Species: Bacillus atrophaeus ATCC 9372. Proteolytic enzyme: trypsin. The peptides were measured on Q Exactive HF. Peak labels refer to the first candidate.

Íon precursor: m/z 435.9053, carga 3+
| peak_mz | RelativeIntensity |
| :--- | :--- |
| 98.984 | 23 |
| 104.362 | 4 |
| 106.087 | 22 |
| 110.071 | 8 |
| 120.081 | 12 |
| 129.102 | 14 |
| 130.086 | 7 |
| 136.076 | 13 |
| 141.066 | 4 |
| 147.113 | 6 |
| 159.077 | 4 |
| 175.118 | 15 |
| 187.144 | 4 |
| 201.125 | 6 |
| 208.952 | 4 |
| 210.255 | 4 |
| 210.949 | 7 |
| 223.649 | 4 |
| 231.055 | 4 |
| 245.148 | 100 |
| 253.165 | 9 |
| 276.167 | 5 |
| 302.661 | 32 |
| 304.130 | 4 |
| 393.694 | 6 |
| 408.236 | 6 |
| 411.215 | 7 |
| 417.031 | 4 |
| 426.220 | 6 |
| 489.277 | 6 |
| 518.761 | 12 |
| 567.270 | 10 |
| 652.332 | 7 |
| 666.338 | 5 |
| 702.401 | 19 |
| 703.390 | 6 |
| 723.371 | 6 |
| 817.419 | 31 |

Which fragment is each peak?
245.148: y(4)^2
302.661: y(5)^2
817.419: b(7)
175.118: y(1)
120.081: F immonium
518.761: y(9)^2
253.165: b(2)-NH3
276.167: y(2)

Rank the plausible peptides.
#1 LRFGLDDGRTR, probability 99%

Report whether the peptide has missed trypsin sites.
Yes, 2; the enzyme did not cut after R2 and R9.

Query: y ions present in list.
y1, y2, y4, y5 and y9.

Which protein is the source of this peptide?
RNA polymerase sigma factor SigA (sigA, A0ABM5LZD1), residues 322 to 332.